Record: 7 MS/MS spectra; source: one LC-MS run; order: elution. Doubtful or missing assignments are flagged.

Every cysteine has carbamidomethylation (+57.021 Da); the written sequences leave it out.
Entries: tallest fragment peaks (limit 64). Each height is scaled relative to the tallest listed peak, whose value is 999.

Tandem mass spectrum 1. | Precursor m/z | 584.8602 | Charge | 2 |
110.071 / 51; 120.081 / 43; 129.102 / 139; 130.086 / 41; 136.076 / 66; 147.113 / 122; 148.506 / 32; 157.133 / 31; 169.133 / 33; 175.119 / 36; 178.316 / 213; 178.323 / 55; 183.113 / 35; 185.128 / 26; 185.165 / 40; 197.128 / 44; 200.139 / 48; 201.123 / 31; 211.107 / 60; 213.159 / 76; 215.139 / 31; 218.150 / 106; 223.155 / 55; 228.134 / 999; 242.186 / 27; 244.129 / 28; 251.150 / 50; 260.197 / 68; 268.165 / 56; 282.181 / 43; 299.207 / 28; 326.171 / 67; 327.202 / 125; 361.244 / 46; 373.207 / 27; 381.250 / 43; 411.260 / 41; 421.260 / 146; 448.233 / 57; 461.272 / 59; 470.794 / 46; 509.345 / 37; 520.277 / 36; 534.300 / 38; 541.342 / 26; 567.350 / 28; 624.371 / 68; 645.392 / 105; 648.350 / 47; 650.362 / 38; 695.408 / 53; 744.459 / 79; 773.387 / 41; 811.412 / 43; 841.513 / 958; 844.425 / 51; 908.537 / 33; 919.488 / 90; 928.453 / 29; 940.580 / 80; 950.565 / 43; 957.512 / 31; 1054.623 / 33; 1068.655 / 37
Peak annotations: 147.113 -> y1 +K | 218.150 -> y2 +A | 461.272 -> y4 +KD | 645.392 -> y6 +AL | 744.459 -> y7 +V | 841.513 -> y8 +P | 421.260 -> y8 2+ | 940.580 -> y9 +V | 470.794 -> y9 2+ | 1054.623 -> y10 +N | 228.134 -> b2 +LN | 327.202 -> b3 +V | 950.565 -> b9 | 129.102 -> y1-H2O | 130.086 -> y1-NH3 | 201.123 -> y2-NH3 | 211.107 -> b2-NH3 | 200.139 -> a2 | 299.207 -> a3 | 157.133 -> internal-AL-CO | 169.133 -> internal-VP-CO | 185.128 -> internal-AL | 197.128 -> internal-VP | 242.186 -> internal-LK | 244.129 -> internal-KD | 268.165 -> internal-PVA | 381.250 -> internal-PVAL | 509.345 -> internal-PVALK | 624.371 -> internal-PVALKD
Peptide: LNVPVALKDAK with an M+1 precursor 99%

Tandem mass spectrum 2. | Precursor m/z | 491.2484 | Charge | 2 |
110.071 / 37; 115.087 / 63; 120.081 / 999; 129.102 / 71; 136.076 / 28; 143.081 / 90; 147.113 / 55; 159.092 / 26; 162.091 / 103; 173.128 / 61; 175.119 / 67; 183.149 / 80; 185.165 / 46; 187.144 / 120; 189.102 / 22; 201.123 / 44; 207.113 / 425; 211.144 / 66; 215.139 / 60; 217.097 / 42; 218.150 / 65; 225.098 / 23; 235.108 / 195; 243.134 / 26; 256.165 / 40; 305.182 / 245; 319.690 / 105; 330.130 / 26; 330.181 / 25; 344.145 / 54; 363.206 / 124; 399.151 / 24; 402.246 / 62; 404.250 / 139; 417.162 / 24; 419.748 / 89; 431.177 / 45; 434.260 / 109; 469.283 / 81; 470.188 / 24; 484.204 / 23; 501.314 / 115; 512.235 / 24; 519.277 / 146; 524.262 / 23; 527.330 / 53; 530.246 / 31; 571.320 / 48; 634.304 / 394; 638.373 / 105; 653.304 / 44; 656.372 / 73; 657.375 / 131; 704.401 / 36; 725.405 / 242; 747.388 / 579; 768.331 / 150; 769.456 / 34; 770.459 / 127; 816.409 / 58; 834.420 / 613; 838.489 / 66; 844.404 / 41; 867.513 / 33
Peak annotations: 147.113 -> y1 +K | 218.150 -> y2 +A | 305.182 -> y3 +S | 404.250 -> y4 +V | 519.277 -> y5 +D | 634.304 -> y6 +D | 747.388 -> y7 +L | 834.420 -> y8 +S | 235.108 -> b2 +FS | 129.102 -> y1-H2O | 201.123 -> y2-NH3 | 816.409 -> y8-H2O | 217.097 -> b2-H2O | 330.181 -> b3-H2O | 207.113 -> a2 | 330.130 -> internal-DDV | 344.145 -> internal-LDD | 417.162 -> internal-DDVS | 431.177 -> internal-SLDD | 120.081 -> Imm-F
Peptide: FSLDDVSAK 99%

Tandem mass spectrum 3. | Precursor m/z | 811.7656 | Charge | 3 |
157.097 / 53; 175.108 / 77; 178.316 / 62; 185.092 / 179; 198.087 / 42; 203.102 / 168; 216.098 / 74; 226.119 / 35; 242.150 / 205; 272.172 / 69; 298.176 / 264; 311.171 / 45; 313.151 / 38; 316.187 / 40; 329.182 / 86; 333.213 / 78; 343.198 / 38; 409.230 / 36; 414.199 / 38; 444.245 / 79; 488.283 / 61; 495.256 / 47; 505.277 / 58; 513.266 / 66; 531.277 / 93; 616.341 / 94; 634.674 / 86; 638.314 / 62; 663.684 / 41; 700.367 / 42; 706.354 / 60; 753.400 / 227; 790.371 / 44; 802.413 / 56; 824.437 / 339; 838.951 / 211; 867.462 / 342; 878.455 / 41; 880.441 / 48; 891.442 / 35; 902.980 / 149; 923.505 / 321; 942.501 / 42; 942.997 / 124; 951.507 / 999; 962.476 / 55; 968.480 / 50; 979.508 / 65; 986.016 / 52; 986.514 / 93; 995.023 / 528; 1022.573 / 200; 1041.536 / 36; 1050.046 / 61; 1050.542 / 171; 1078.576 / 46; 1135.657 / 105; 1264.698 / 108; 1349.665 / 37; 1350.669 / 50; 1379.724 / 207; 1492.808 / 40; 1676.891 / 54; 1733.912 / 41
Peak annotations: 488.283 -> y4 | 616.341 -> y5 +Q | 753.400 -> y6 +H | 824.437 -> y7 +A | 923.505 -> y8 +V | 1022.573 -> y9 +V | 1135.657 -> y10 +L | 1264.698 -> y11 +E | 1379.724 -> y12 +D | 1492.808 -> y13 +I | 1676.891 -> y15 +PS | 838.951 -> y15 2+ | 1733.912 -> y16 +G | 867.462 -> y16 2+ | 902.980 -> y17 2+ +A | 951.507 -> y18 2+ +P | 995.023 -> y19 2+ +S | 203.102 -> b2 +TT | 316.187 -> b3 +L | 444.245 -> b4 +Q | 531.277 -> b5 +S | 942.501 -> y18-H2O 2+ | 942.997 -> y18-NH3 2+ | 986.016 -> y19-H2O 2+ | 986.514 -> y19-NH3 2+ | 1050.046 -> y20-H2O 2+ | 1050.542 -> y20-NH3 2+ | 185.092 -> b2-H2O | 298.176 -> b3-H2O | 513.266 -> b5-H2O | 175.108 -> a2 | 198.087 -> internal-QS-H2O | 216.098 -> internal-QS | 226.119 -> internal-PAG | 242.150 -> internal-LQ | 311.171 -> internal-LQS-H2O | 313.151 -> internal-QSP | 329.182 -> internal-LQS | 343.198 -> internal-TLQ
Peptide: TTLQSPAGPSIDELVVAHQNNLK with an M+1 precursor 99%

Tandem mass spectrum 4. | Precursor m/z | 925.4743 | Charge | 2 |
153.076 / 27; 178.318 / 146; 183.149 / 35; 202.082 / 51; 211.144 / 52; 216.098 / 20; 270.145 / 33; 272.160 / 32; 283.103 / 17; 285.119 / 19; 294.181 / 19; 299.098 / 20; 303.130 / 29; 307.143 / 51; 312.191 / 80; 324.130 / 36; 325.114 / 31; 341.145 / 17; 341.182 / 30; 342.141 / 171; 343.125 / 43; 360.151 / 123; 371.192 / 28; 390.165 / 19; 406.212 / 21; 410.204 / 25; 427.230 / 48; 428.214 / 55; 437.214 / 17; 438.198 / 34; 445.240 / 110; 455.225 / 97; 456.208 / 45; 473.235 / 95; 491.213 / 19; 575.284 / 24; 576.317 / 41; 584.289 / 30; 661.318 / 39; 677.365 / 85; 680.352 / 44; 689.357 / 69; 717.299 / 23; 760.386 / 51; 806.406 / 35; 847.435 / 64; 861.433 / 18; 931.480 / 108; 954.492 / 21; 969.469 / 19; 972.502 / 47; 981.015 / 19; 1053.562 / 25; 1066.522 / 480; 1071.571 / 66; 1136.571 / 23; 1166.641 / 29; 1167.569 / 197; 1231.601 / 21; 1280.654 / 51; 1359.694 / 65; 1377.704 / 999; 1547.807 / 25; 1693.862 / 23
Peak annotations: none
Peptide: no peptide assigned

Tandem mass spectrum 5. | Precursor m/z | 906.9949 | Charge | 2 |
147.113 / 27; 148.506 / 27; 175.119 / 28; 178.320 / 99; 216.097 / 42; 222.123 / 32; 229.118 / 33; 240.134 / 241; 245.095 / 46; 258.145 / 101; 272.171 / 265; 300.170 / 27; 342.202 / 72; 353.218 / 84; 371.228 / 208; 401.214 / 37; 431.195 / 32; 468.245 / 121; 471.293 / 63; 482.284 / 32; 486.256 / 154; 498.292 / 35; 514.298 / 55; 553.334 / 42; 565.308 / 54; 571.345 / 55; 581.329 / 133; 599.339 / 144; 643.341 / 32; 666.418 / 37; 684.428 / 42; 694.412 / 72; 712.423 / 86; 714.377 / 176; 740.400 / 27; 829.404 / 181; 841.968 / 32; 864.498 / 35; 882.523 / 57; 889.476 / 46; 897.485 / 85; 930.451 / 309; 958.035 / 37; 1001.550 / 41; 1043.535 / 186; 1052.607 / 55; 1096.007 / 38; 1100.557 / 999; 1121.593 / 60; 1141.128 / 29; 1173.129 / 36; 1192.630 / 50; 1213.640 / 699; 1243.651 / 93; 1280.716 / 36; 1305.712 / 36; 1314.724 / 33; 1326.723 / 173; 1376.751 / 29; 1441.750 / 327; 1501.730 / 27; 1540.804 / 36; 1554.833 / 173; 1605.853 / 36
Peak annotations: 175.119 -> y1 +R | 272.171 -> y2 +P | 401.214 -> y3 +E | 514.298 -> y4 +I | 643.341 -> y5 +E | 714.377 -> y6 +A | 829.404 -> y7 +D | 930.451 -> y8 +T | 1043.535 -> y9 +L | 1100.557 -> y10 +G | 1213.640 -> y11 +L | 1326.723 -> y12 +I | 1441.750 -> y13 +D | 1554.833 -> y14 +I | 841.968 -> y15 2+ +K | 258.145 -> b2 +EK | 371.228 -> b3 +I | 486.256 -> b4 +D | 599.339 -> b5 +I | 712.423 -> b6 +L | 882.523 -> b8 +GL | 1540.804 -> b14 | 240.134 -> b2-H2O | 353.218 -> b3-H2O | 468.245 -> b4-H2O | 581.329 -> b5-H2O | 694.412 -> b6-H2O | 571.345 -> a5 | 684.428 -> a6 | 897.485 -> prec-H2O 2+ | 229.118 -> internal-ID | 342.202 -> internal-IDI
Peptide: EKIDILGLTDAEIEPR with an M+1 precursor 99%

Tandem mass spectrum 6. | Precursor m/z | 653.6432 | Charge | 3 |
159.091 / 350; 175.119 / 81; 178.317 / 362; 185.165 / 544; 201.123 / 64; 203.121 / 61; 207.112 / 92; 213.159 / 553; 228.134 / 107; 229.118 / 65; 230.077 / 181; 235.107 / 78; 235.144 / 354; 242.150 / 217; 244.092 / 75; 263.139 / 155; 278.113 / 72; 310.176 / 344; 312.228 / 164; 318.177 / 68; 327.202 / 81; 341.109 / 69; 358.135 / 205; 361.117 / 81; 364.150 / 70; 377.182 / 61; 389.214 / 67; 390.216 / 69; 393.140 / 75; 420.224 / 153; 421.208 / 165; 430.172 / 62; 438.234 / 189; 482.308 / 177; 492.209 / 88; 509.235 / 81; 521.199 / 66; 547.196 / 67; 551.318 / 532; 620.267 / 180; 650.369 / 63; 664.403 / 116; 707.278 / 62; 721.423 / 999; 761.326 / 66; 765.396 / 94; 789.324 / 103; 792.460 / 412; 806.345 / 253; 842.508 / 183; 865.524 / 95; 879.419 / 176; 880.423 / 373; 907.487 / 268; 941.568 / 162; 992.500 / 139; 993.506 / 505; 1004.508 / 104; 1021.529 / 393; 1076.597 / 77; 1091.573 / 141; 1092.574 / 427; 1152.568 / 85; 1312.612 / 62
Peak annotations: 310.176 -> y2 +YK | 438.234 -> y3 +Q | 551.318 -> y4 +L | 664.403 -> y5 +L | 721.423 -> y6 +G | 792.460 -> y7 +A | 907.487 -> y8 +D | 1021.529 -> y9 +N | 1152.568 -> y10 +M | 263.139 -> b2 +VY | 377.182 -> b3 +N | 492.209 -> b4 +D | 620.267 -> b5 +Q | 806.345 -> b6 +W | 420.224 -> y3-H2O | 421.208 -> y3-NH3 | 1004.508 -> y9-NH3 | 789.324 -> b6-NH3 | 235.144 -> a2 | 230.077 -> internal-ND | 242.150 -> internal-LQ | 244.092 -> internal-DQ | 278.113 -> internal-YN | 358.135 -> internal-NDQ | 361.117 -> internal-MND | 393.140 -> internal-YND | 430.172 -> internal-DQW | 521.199 -> internal-YNDQ | 547.196 -> internal-WMND | 159.091 -> Imm-W
Peptide: VYNDQWMNDAGLLQYK with an M+1 precursor 99%

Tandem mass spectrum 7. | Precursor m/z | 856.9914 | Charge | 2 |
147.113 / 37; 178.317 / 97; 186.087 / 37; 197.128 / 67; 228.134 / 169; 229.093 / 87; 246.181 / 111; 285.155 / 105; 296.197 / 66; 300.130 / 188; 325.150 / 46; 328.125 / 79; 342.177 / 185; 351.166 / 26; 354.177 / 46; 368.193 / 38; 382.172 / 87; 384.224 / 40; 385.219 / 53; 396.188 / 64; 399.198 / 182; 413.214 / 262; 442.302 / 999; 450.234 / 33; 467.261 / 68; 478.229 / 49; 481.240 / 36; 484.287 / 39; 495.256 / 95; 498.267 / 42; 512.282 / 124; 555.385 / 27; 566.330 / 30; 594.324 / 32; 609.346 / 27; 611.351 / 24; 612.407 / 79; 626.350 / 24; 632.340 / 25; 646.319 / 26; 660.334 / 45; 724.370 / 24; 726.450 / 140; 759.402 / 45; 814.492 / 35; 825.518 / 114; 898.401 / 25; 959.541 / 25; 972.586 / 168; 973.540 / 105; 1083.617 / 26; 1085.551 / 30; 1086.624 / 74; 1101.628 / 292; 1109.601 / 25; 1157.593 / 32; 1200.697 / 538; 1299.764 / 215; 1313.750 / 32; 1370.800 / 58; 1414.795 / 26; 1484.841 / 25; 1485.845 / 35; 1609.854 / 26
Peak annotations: 147.113 -> y1 +K | 246.181 -> y2 +V | 442.302 -> y4 +PV | 555.385 -> y5 +I | 612.407 -> y6 +G | 726.450 -> y7 +N | 825.518 -> y8 +V | 972.586 -> y9 +F | 1101.628 -> y10 +E | 1200.697 -> y11 +V | 1299.764 -> y12 +V | 1370.800 -> y13 +A | 1484.841 -> y14 +N | 228.134 -> b2 +IN | 342.177 -> b3 +N | 413.214 -> b4 +A | 512.282 -> b5 +V | 611.351 -> b6 +V | 1157.593 -> b11 | 1083.617 -> y10-H2O | 325.150 -> b3-NH3 | 396.188 -> b4-NH3 | 495.256 -> b5-NH3 | 594.324 -> b6-NH3 | 385.219 -> a4 | 484.287 -> a5 | 186.087 -> internal-NA | 197.128 -> internal-PV | 229.093 -> internal-NN | 285.155 -> internal-NAV | 296.197 -> internal-PVV | 300.130 -> internal-NNA | 384.224 -> internal-NAVV | 399.198 -> internal-NNAV | 1485.845 -> y14 M+1
Peptide: INNAVVEFVNGIPVVK with an M+1 precursor 99%

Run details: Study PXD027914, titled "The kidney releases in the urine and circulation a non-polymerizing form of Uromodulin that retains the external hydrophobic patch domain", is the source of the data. Experimental condition: organism: Homo sapiens; method: Orbitrap Fusion Lumos, trypsin digest, EThcD. Protein cleavage by trypsin. Fragmentation was done with HCD.